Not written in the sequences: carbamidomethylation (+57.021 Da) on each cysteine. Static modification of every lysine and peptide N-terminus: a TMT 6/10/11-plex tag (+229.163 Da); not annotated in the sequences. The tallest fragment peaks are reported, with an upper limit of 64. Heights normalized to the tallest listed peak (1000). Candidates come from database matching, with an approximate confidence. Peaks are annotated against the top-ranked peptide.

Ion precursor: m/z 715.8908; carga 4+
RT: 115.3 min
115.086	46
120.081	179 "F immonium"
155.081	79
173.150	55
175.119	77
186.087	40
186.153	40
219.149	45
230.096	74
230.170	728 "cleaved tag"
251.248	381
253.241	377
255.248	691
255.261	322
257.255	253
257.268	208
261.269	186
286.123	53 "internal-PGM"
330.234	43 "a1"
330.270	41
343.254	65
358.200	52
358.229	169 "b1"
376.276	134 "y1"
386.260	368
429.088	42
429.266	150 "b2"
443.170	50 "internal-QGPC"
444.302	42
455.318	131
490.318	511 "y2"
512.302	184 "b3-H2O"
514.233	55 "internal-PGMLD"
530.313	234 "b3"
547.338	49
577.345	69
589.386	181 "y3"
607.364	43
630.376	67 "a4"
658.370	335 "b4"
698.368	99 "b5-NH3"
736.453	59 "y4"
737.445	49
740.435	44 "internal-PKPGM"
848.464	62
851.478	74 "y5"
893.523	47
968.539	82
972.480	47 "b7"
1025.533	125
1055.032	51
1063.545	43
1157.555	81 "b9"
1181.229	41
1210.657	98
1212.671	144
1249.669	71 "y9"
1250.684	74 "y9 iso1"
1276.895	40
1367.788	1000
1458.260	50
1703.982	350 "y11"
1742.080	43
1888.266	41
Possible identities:
#1 QATQGPCNAPKPGMLDFVNK [very high]
Modified residues: only the fixed ones
Elemental formula: C117[13C]12H209N30[15N]3O35S2
Calculated monoisotopic mass: 2859.5344 Da
Mass error: -0.1 ppm
Explained intensity: 41%
Backbone bonds with an ion: 12 of 19
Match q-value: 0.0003
Precursor neutral mass: 2859.534 Da
Order not fixed by the main ion series: G5-C7, N8-A9, P10-K11, P12-L15

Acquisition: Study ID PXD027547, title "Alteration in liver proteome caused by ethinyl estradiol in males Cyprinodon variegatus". The biological material was derived from Cyprinodon variegatus. Experimental condition: run type: fraction series; material: liver; sex: male; TMT mix: 5 ethinyl estradiol 100 ng/L pools and 5 solvent control (DMSO) pools; time: 7 days exposure. Digestion of the proteins employed trypsin. Spectrometer: LTQ Orbitrap Elite.